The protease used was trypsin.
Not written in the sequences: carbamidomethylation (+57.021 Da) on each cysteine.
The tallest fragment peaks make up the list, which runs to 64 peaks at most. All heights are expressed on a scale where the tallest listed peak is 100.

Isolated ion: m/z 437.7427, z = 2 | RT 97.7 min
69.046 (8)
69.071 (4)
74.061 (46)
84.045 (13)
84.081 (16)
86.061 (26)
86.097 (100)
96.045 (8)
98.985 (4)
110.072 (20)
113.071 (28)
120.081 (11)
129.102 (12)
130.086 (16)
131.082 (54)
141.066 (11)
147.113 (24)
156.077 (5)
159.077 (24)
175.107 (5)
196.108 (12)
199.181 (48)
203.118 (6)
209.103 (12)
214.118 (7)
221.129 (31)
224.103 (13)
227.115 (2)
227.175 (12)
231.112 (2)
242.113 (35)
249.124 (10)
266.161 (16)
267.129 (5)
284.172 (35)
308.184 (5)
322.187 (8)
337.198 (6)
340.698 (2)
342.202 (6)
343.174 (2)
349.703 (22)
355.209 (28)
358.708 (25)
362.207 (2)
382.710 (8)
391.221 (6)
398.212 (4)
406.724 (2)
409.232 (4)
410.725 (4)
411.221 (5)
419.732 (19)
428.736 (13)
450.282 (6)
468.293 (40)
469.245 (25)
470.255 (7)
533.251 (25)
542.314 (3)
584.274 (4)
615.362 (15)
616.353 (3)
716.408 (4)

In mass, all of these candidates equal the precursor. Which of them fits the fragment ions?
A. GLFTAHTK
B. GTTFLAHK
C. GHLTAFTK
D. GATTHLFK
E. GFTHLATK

Result: B, GTTFLAHK.

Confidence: secure
Peak labels:
86.097: Imm-L/I
131.082: a2
74.061: Imm-T
468.293: y4
284.172: y2
242.113: b3-H2O
221.129: internal TF-CO
355.209: y3
358.708: y6(2+)
147.113: y1
159.077: b2
349.703: y6-H2O(2+)
110.072: Imm-H
84.081: Imm-K-NH3
266.161: y2-H2O
130.086: y1-NH3
615.362: y5
428.736: precursor-H2O(2+)
129.102: y1-H2O
209.103: internal AH
141.066: b2-H2O
120.081: Imm-F
249.124: internal TF
322.187: internal LAH
450.282: y4-H2O
337.198: y3-H2O
308.184: y5(2+)
716.408: y6
409.232: y7(2+)
362.207: internal TFL
231.112: internal TF-H2O